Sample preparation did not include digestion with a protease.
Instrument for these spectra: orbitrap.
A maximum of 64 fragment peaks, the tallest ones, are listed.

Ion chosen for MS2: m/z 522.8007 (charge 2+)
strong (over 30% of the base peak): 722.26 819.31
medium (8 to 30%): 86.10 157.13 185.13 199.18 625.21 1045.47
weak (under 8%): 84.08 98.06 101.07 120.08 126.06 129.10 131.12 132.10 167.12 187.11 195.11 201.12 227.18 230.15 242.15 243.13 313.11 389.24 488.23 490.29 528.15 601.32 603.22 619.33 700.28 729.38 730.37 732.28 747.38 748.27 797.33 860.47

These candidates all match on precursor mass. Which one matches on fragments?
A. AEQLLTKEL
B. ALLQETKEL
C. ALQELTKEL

The peptide is ALLQETKEL (B).

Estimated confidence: confident, 99%
Annotated peaks:
m/z 132.10: y1 +L
m/z 389.24: y3 +KE
m/z 490.29: y4 +T
m/z 619.33: y5 +E
m/z 747.38: y6 +Q
m/z 860.47: y7 +L
m/z 185.13: b2 +AL
m/z 243.13: y2-H2O
m/z 601.32: y5-H2O
m/z 729.38: y6-H2O
m/z 730.37: y6-NH3
m/z 167.12: b2-H2O
m/z 157.13: a2
m/z 84.08: K-NH3 immonium
m/z 86.10: L/I immonium
m/z 101.07: Q immonium